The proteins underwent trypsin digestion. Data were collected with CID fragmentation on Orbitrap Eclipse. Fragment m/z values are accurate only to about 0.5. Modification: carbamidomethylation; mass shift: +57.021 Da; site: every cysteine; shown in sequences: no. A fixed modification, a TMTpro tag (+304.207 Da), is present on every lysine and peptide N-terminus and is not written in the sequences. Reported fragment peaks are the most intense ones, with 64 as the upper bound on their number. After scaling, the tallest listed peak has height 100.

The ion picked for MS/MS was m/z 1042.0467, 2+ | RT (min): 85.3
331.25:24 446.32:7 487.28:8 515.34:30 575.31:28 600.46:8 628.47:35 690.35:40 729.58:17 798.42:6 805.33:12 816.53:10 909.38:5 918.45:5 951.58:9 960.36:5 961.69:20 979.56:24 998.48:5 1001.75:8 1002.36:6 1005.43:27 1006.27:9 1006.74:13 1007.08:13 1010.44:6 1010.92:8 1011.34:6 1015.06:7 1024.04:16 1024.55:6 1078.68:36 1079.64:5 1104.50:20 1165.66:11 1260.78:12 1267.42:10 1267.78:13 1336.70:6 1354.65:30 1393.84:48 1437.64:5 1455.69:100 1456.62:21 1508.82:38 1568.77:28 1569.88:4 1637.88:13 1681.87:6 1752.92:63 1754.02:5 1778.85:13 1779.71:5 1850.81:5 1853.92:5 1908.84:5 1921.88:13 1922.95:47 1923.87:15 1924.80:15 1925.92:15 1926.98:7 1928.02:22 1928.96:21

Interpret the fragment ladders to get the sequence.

The neutral mass calculated from the precursor m/z 1042.0467 and charge 2+ is 2082.079 Da.

y ions, from the C-terminus, starting at water plus a proton (19.018):
y 331.25: +312.23 = maybe R + R
y 446.32: +115.07 = D
y 575.31: +128.99 = E
y 690.35: +115.04 = D
y 805.33: +114.98 = D
y 918.45: +113.12 = L/I
y 1005.43: +86.98 = S
y 1104.50: +99.07 = V
y 1267.78: +163.28 = Y
y 1354.65: +86.87 = S
y 1455.69: +101.04 = T
y 1568.77: +113.08 = L/I
y 1681.87: +113.10 = L/I
Gap from the last y ion to MH+: 401.22 = P with the terminal +304.21

The b-ion series, read from the N-terminus, with a start of 1.007 (one proton):
b2 515.34: +514.33 = a gap (could be L/I + P, after taking off the terminal +304.21, in either order)
b3 628.47: +113.13 = L/I
b4 729.58: +101.11 = T
b5 816.53: +86.95 = S
b6 979.56: +163.03 = Y
b7 1078.68: +99.12 = V
b8 1165.66: +86.98 = S
b10 1393.84: +228.18 = a gap (could be D + L/I, or E + V, or M + P, or N + N, in either order)
b11 1508.82: +114.98 = D
b12 1637.88: +129.06 = E
b13 1752.92: +115.04 = D
From: last b ion; to: whole peptide (MH+ - H2O); difference: 312.16 = maybe R + R

So far the sequence reads PLLTSYVSLDDED[312.23], with masses in place of the unread parts. L stands for leucine or isoleucine, which have the same mass.

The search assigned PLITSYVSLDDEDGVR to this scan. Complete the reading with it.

GVR weighs 312.191, for the gap of 312.23.
Peptide mass: 2082.081 Da (calculated).

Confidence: 99%
What each peak is: 1455.69 y13, 1752.92 b13, 1393.84 b10, 690.35 y6, 1508.82 b11, 1078.68 b7, 628.47 b3, 515.34 b2, 1354.65 y12, 575.31 y5, 1568.77 y14, 1005.43 y9, 979.56 b6, 331.25 y3, 1456.62 y13 M+1, 961.69 b6-H2O, 1104.50 y10, 729.58 b4, 1267.78 y11, 1637.88 b12, 805.33 y7, 1260.78 b9-H2O, 1165.66 b8, 816.53 b5, 1006.27 y9 M+1, 951.58 a6, 487.28 a2, 600.46 a3, 446.32 y4, 1681.87 y15, 798.42 b5-H2O, 1336.70 y12-H2O, 1079.64 b7 M+1, 1437.64 y13-H2O, 1754.02 b13 M+1, 918.45 y8, 1569.88 y14 M+1